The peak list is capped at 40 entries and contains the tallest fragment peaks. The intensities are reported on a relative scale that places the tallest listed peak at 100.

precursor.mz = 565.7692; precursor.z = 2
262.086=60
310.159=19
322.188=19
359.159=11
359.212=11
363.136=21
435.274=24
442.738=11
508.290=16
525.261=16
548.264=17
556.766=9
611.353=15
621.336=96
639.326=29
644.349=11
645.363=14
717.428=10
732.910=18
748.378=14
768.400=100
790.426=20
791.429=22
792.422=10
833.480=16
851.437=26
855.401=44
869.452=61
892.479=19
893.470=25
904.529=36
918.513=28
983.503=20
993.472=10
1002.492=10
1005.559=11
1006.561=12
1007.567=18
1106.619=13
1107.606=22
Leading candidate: M[+15.9949]NTFGELFR (prob. 99%)
Mass error: +1.1 ppm; Intensity explained: 45%
Identified fragments:
* 262.09 = b2+
* 322.19 = y2+
* 363.14 = b3+
* 435.27 = y3+
* 556.77 = precursor-H2O++
* 621.34 = y5+
* 768.40 = y6+
* 851.44 = y7-H2O+
* 869.45 = y7+
* 983.50 = y8+

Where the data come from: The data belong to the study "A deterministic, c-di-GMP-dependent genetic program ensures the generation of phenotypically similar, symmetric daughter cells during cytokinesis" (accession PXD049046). The sample is from Myxococcus xanthus. Sample conditions: material: cells; treatment: biotin 100 µM and cephalexin 35 µg/ml; time: 4 h; medium: 1% CTT liquid medium; extract: streptavidin enrichment of biotinylated proteins, on-bead tryptic digest. Proteins were proteolysed with trypsin. Peptides were fragmented with HCD and the spectra were recorded on Orbitrap Exploris 480.